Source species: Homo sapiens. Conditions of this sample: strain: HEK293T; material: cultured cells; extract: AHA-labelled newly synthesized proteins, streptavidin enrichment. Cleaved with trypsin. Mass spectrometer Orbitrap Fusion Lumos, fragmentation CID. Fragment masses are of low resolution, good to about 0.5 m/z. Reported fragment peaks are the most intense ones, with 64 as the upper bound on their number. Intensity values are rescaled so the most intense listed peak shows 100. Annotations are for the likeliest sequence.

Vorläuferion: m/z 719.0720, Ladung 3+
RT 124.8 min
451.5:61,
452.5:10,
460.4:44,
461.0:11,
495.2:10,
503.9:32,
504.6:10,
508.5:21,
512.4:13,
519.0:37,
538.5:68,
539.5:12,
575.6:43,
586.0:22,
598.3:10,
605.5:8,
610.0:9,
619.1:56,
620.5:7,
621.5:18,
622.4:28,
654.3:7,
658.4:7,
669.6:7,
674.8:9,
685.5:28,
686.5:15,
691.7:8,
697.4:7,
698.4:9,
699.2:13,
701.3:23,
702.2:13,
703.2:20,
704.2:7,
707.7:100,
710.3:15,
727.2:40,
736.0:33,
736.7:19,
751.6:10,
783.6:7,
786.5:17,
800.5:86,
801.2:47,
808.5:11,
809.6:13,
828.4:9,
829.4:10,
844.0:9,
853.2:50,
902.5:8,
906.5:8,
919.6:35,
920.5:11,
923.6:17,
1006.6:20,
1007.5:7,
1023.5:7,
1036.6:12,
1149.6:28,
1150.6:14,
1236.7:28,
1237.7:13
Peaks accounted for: [(451.5, "y(1)"), (508.5, "y(2)"), (751.6, "y(4)"), (919.6, "y(6)"), (460.4, "y(6)²⁺"), (1006.6, "y(7)"), (503.9, "y(7)²⁺"), (808.5, "b(4)"), (923.6, "b(5)"), (1036.6, "b(6)"), (1149.6, "b(7)"), (575.6, "b(7)²⁺"), (1236.7, "b(8)"), (619.1, "b(8)²⁺"), (703.2, "b(10)²⁺"), (853.2, "b(13)²⁺"), (902.5, "y(6)-NH3"), (610.0, "b(8)-H2O²⁺"), (658.4, "b(9)-H2O²⁺"), (844.0, "b(13)-H2O²⁺"), (622.4, "y(3) or b(3)"), (452.5, "y(1) 13C"), (920.5, "y(6) 13C"), (1007.5, "y(7) 13C"), (1150.6, "b(7) 13C"), (1237.7, "b(8) 13C")]
Candidates, best first:
  (tmtpro)-GFIWDLISPAENGK(tmtpro) [very strong, 99%]
Modified residues: a TMTpro tag on the N-terminus and a TMTpro tag on K14; Molecular formula: C88[13C]14H157N19[15N]4O27; Theoretical neutral mass: 2154.1970 Da; Precursor mass error: -1.3 ppm; Share of listed intensity explained: 44%; Cleavages seen: 8 of 13; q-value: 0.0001; From protein: Chromodomain-helicase-DNA-binding protein 8 (CHD8, Q9HCK8); Taxon: Homo sapiens; Precursor neutral mass: 2154.194 Da